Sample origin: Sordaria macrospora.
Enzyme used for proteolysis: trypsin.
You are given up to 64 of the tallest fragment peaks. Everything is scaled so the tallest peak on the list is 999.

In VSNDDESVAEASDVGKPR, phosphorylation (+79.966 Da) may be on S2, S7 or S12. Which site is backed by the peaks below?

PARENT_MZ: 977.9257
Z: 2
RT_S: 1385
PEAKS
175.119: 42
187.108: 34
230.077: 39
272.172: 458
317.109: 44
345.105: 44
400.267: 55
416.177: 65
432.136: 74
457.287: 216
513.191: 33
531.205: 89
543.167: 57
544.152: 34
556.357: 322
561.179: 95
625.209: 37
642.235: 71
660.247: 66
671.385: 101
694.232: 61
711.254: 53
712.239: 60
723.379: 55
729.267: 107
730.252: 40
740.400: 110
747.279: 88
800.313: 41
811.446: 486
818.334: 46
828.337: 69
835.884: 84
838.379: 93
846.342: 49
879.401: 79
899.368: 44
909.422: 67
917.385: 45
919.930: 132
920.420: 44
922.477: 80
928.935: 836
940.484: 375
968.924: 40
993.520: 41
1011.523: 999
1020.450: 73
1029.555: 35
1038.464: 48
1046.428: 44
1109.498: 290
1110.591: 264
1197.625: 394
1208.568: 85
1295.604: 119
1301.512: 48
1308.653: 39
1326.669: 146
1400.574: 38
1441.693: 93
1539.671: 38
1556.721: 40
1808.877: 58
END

S12, not S7, is consistent with b7+ at 747.279, y7+ at 838.379 and y10+ at 1109.498. A fit to y7+ at 838.379, y10+ at 1109.498 and y12+ at 1295.604 is obtained with S12 and not with S2. The modification sits at S12, so the peptide is VSNDDESVAEAS[Phospho]DVGKPR.

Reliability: very high, 99%
Peaks accounted for: 175.119: y1+, 272.172: y2+, 400.267: y3+, 457.287: y4+, 556.357: y5+, 671.385: y6+, 838.379: y7+, 909.422: y8+, 1038.464: y9+, 1109.498: y10+, 1208.568: y11+, 1295.604: y12+, 1539.671: y14+, 187.108: b2+, 416.177: b4+, 531.205: b5+, 660.247: b6+, 747.279: b7+, 846.342: b8+, 917.385: b9+, 1046.428: b10+, 740.400: y7-H3PO4+, 811.446: y8-H3PO4+, 940.484: y9-H3PO4+, 1020.450: y9-H2O+, 1011.523: y10-H3PO4+, 1110.591: y11-H3PO4+, 1197.625: y12-H3PO4+, 1326.669: y13-H3PO4+, 1441.693: y14-H3PO4+, 1556.721: y15-H3PO4+, 835.884: y16-H3PO4++, 879.401: y17-H3PO4++, 513.191: b5-H2O+, 642.235: b6-H2O+, 729.267: b7-H2O+, 730.252: b7-NH3+, 828.337: b8-H2O+, 899.368: b9-H2O+, 1301.512: b13-H3PO4+, 1400.574: b14-H3PO4+, 928.935: precursor-H3PO4++, 968.924: precursor-H2O++, 230.077: internal ND, 317.109: internal SND, 345.105: internal NDD, 432.136: internal SNDD